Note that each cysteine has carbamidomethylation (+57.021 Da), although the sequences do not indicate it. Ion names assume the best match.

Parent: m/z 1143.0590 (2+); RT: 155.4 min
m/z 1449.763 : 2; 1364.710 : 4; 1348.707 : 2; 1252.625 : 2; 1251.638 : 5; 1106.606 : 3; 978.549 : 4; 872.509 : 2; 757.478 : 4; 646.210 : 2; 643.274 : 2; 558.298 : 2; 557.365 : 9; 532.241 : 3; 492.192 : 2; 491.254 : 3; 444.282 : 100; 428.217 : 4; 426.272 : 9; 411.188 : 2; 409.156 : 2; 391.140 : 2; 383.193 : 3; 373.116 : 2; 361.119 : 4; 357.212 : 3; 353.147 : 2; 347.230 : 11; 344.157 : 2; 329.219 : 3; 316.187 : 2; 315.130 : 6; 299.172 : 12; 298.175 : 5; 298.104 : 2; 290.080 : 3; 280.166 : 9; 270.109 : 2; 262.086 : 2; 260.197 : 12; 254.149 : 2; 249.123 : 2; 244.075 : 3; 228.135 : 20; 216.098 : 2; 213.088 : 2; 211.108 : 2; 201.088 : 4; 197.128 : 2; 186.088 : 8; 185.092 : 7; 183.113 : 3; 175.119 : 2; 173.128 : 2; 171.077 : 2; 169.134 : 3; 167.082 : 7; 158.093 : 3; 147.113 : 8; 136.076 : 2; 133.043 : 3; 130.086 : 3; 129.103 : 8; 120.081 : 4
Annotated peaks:
ion	m/z
y1	147.113
y2	260.197
y3	347.230
y4	444.282
y5	557.365
y7	757.478
y8	872.509
y10	1106.606
y12	1348.707
y13	1449.763
b2	228.135
b3	299.172
b4	428.217
y1-18	129.103
y1-17	130.086
y3-18	329.219
y4-18	426.272
b2-17	211.108
b4-17	411.188
internal NA-28	158.093
internal PS-18	167.082
internal PS	185.092
internal NA	186.088
internal AE	201.088
internal TN	216.098
internal CT-18	244.075
internal TF	249.123
internal CT	262.086
internal IPS-18	280.166
internal EC	290.080
internal IPS	298.175
internal NAE	315.130
internal TNQ	344.157
internal AEC	361.119
internal CTF	409.156
imm(F)	120.081
imm(C(cam))	133.043
Proposed sequence: INAECTFTNQSFDSLIPSLK - 0.99
Precursor mass error: -0.5 ppm | Backbone bonds with an ion: 13 of 19 | Protein match: Arginine ABC transporter, substrate-binding protein (artI, B4ET20) | Location: 60-79 | Protein's organism: Proteus mirabilis | Measured neutral mass: 2284.103 Da | Order not shown by the fragments: I1-N2, C5-F7, N9-Q10, S11-F12, S14-L15

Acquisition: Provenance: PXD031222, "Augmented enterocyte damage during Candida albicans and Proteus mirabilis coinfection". The study covers Candida albicans and Proteus mirabilis HI4320. Sample details: strain: HI4320; medium: KBM cell culture medium; treatment: none (unconditioned medium); time: 5 h. Digestion protease: trypsin. The data come from Q Exactive HF.